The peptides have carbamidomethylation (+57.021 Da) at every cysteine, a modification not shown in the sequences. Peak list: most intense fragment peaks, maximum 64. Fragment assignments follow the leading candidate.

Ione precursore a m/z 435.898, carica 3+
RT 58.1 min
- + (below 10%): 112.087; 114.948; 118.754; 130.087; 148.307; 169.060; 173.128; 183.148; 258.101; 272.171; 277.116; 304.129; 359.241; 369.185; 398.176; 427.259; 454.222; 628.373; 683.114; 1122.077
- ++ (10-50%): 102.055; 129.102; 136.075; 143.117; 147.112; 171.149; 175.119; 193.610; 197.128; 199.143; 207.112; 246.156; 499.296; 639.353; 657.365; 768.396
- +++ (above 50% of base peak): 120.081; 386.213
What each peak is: 175.119 (y1), 386.213 (y3), 193.610 (y3 2+), 499.296 (y4), 657.365 (y6), 199.143 (b2), 369.185 (y3-NH3), 639.353 (y6-H2O), 768.396 (y7-H2O), 171.149 (a2), 277.116 (int(FE)), 102.055 (E immonium), 112.087 (R-NH3 immonium), 120.081 (F immonium)
Putative IDs:
- VVSSFEGTLPNR	0.90
Formula: C57H92N16O19 | Monoisotopic mass: 1304.6725 Da | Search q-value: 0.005 | From protein: dynamin GTPase (AXG93_1838s1110, A0A176WGT2) | Position in protein: 365-376 | Organism: Marchantia polymorpha | Neutral mass: 1304.672 Da | Residues whose order the peaks leave open: S3-E6, G7-T8, P10-N11

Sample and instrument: The specimen is from Marchantia polymorpha. Recorded for this sample: run type: fraction series; material: thallus with rhizoids; pooled conditions: Tak-1, Tak-2, Mpfer-1, Mpmri-1; extract: strong cation exchange fractionation; fraction: SCX fraction 6. Enzyme: trypsin. MS instrument: Q Exactive Plus | fragmentation: HCD.